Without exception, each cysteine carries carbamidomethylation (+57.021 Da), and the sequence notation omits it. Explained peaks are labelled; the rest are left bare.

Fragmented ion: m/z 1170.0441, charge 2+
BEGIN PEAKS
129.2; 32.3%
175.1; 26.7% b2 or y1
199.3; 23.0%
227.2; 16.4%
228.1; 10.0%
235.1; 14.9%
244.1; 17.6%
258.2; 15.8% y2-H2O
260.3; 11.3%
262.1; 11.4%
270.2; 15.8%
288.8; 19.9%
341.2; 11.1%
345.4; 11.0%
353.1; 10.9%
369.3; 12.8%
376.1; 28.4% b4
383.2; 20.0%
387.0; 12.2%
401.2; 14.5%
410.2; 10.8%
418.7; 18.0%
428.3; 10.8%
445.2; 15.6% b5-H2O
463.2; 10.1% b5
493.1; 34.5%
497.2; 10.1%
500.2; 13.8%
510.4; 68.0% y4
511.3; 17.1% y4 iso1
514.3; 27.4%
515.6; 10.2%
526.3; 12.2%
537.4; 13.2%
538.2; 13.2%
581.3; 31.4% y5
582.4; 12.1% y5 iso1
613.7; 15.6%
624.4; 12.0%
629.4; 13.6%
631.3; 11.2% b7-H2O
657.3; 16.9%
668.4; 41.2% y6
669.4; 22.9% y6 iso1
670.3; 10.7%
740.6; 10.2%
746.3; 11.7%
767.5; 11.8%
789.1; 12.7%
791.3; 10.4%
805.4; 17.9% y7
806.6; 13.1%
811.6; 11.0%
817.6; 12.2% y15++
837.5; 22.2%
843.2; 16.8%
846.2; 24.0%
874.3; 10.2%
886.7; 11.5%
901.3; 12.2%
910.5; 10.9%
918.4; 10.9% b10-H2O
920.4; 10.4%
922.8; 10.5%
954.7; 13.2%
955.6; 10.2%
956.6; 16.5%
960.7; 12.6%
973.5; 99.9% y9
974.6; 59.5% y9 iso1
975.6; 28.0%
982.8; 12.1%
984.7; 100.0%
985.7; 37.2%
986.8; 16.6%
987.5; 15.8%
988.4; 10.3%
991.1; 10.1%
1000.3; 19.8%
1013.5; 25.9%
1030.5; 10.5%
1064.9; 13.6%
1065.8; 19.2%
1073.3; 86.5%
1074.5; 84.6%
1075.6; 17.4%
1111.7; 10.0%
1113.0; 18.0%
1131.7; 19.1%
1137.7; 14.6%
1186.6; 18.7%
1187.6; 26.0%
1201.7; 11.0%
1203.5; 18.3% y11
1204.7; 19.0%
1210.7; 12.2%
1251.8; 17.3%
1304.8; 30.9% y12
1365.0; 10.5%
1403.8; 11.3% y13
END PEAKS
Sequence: SSNSSSVGTEVTETPAHSAPHTR (prob. 99%)
Mods: none
Chemical formula: C94H151N31O39
Monoisotopic mass: 2338.0785 Da
Explained intensity: 28%
Backbone bonds with an ion: 11 of 22
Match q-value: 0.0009

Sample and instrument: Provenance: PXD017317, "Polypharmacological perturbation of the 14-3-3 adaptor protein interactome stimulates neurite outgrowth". Material from Rattus norvegicus was analysed. Sample conditions: material: cortical neuron lysate; time: 7 days in vitro; extract: GST-14-3-3 epsilon pull-down. For digestion, trypsin was used. The mass spectrometer used for acquisition was Orbitrap Fusion. Expect fragment mass errors of up to 0.5 m/z.